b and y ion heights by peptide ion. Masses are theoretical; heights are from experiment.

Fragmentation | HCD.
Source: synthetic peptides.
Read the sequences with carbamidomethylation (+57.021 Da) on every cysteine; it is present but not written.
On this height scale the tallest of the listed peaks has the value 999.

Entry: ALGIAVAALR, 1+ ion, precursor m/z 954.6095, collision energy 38
175.119 599 y1+
185.128 230 b2+
242.150 999 b3+
288.203 90 y2+
355.234 390 b4+
359.240 90 y3+
426.271 380 b5+
430.277 100 y4+
525.340 120 b6+
529.346 50 y5+
596.377 90 b7+
600.383 50 y6+
667.414 40 b8+
770.488 30 y8+

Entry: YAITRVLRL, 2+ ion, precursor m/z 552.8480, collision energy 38
132.102 131 y1+
235.108 999 b2+
288.203 197 y2+
303.174 65 b5++
348.192 82 b3+
379.256 147 y6++
401.287 246 y3+
435.798 98 y7++
449.239 49 b4+
471.316 131 y8++
487.301 328 b8++
500.355 229 y4+
605.341 197 b5+
704.409 147 b6+
757.504 82 y6+
817.493 295 b7+
870.588 49 y7+

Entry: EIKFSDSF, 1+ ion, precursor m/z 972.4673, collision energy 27
368.145 40 y3+
371.229 270 b3+
518.297 739 b4+
602.246 190 y5+
605.329 290 b5+
720.356 460 b6+
730.341 999 y6+
807.388 410 b7+
843.425 180 y7+